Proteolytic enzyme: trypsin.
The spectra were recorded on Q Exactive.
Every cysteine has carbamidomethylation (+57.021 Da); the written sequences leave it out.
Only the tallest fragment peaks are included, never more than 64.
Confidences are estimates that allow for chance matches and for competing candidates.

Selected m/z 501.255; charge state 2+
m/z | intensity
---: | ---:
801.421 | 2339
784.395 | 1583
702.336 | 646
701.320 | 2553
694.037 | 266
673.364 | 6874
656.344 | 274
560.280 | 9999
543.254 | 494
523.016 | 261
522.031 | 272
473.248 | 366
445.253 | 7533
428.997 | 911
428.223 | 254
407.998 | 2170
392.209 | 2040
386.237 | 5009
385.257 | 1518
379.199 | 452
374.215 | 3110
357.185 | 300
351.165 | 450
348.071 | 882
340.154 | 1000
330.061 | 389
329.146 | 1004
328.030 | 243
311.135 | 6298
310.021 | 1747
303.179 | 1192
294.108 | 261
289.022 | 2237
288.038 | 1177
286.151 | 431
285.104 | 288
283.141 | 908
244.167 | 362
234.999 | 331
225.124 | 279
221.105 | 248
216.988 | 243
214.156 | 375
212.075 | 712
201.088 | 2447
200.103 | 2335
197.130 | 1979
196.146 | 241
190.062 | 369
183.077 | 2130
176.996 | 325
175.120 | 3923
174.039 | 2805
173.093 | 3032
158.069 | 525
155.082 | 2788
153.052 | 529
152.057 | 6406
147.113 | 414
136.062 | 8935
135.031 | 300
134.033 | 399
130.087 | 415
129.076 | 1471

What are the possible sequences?
EAQLDAAQR
ID confidence: near certain

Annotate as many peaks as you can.
173.093 (a2), 175.120 (y1), 183.077 (b2-H2O), 200.103 (internal AQ), 201.088 (b2), 286.151 (y2-NH3), 303.179 (y2), 311.135 (b3-H2O), 329.146 (b3), 357.185 (y3-NH3), 374.215 (y3), 392.209 (y7-H2O²⁺), 428.223 (y4-NH3), 445.253 (y4), 543.254 (y5-NH3), 560.280 (y5), 656.344 (y6-NH3), 673.364 (y6), 784.395 (y7-NH3), 801.421 (y7)

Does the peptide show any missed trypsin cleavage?
It has none.

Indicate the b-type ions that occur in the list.
b2 and b3.